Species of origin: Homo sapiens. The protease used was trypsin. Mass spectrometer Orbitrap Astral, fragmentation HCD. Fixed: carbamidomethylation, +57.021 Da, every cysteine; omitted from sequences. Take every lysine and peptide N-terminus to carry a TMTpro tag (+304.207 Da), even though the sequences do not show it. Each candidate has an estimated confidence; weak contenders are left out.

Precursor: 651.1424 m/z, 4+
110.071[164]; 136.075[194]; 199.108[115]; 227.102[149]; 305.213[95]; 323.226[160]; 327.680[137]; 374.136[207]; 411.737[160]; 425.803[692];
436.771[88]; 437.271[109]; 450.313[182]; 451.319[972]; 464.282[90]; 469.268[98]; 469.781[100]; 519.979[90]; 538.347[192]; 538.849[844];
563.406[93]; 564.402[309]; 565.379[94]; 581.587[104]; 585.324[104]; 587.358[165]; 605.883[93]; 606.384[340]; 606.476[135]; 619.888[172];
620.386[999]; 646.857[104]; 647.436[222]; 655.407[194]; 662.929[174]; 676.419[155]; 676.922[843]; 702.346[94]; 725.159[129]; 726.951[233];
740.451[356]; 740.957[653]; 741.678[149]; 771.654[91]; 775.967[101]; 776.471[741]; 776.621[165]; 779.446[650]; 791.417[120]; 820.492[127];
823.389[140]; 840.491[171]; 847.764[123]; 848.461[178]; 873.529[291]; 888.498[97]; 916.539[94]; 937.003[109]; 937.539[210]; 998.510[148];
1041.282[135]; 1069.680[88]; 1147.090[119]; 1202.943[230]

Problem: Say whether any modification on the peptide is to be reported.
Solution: Yep: oxidation on M12.

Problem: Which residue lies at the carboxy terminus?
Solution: Lysine, i.e. K.

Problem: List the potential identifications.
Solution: LKPEYLQALPEM[Oxidation]LK 99%

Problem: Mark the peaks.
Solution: y1 451.319, y2 564.402, y4 840.491, y5 937.539, y5++ 469.268, b2++ 425.803, b4++ 538.849, b5++ 620.386, b6++ 676.922, b7++ 740.957, b8++ 776.471, y3-CH4SO 647.436, y4-H2O++ 411.737, y5-CH4SO 873.529, y5-CH4SO++ 437.271, internal PE-CO 199.108, internal PE 227.102, internal PEM[Oxidation] 374.136, internal PEYLQA 702.346, Imm-Y 136.075, whole tag 305.213

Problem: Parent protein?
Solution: Glutathione S-transferase Mu 2 (GSTM2, P28161), residues 123 to 136.

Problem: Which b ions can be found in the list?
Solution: b2, b4, b5, b6, b7 and b8.

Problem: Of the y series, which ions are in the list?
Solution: y1, y2, y4 and y5.

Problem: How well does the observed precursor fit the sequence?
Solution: Calculated m/z 651.1431 implies an error of -1.1 ppm.